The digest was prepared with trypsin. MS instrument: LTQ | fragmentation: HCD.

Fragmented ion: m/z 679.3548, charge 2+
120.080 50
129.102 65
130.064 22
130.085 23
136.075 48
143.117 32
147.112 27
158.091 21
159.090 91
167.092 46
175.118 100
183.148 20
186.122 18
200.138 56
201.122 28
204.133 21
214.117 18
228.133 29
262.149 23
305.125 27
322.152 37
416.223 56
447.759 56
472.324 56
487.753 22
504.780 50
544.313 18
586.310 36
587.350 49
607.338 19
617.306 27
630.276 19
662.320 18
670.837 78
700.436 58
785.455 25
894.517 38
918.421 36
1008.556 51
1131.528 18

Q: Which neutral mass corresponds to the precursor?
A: By the relation M = (m/z − 1.00728) × 2, M is 1356.695 Da.

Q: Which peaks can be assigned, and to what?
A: 175.118 (y1), 472.324 (y4), 587.350 (y5), 700.436 (y6), 894.517 (y7), 447.759 (y7 2+), 1008.556 (y8), 504.780 (y8 2+), 586.310 (y9 2+), 158.091 (y1-NH3), 322.152 (a2), 670.837 (p-NH3 2+), 136.075 (imm(Y)), 159.090 (imm(W))

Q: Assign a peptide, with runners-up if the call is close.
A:
  WYNH[+57.0215]IDALLR, probability 90%

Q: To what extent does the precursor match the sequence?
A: Theoretical m/z = 679.3542, thus error = +0.9 ppm.

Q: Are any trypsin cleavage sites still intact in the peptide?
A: Zero.

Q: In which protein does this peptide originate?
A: Elongation factor 1-delta 1 (At1g30230, P48006), residues 56 to 65 (not unique: other genes encoding it, 4).